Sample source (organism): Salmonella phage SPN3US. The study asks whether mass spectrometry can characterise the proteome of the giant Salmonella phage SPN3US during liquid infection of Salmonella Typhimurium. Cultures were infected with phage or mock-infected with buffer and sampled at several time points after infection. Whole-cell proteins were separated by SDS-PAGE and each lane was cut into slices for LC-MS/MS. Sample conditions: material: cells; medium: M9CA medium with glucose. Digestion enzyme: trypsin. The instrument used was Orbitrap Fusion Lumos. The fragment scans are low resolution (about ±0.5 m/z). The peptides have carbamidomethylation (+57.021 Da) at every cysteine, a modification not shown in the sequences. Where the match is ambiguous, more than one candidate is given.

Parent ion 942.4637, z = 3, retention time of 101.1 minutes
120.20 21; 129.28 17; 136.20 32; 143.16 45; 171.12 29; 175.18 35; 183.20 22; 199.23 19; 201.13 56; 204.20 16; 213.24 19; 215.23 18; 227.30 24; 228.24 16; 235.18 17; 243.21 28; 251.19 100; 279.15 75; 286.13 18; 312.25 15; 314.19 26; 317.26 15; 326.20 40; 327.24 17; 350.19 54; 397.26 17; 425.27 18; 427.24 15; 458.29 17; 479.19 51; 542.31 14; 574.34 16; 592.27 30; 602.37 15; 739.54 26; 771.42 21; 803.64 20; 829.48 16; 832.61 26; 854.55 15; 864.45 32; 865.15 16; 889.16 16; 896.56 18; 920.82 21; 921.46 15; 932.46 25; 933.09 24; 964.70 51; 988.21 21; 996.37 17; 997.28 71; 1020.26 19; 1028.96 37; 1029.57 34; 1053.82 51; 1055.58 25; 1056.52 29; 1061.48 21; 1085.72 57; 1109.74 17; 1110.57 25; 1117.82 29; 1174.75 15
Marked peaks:
y1 175.18
y3(2+) 201.13
y13(2+) 803.64
y15(2+) 896.56
y19(2+) 1117.82
b2 279.15
b3 350.19
b4 479.19
b5 592.27
b8 921.46
a2 251.19
b5-H2O or y14(3+) 574.34
imm Y 136.20
Proposed sequence: DYAELLESIADRPDAEM(+15.99)LQTM(+15.99)LLR
Assignment confidence: 90%
PTMs: oxidation on M17 and oxidation on M21; Monoisotopic mass: 2824.3623 Da; Intensity explained: 30%; Backbone bonds with an ion: 9 of 23; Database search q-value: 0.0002; Observed mass: 2824.369 Da; Order not shown by the fragments: D1-Y2, L6-S8, A10-D11, R12-M21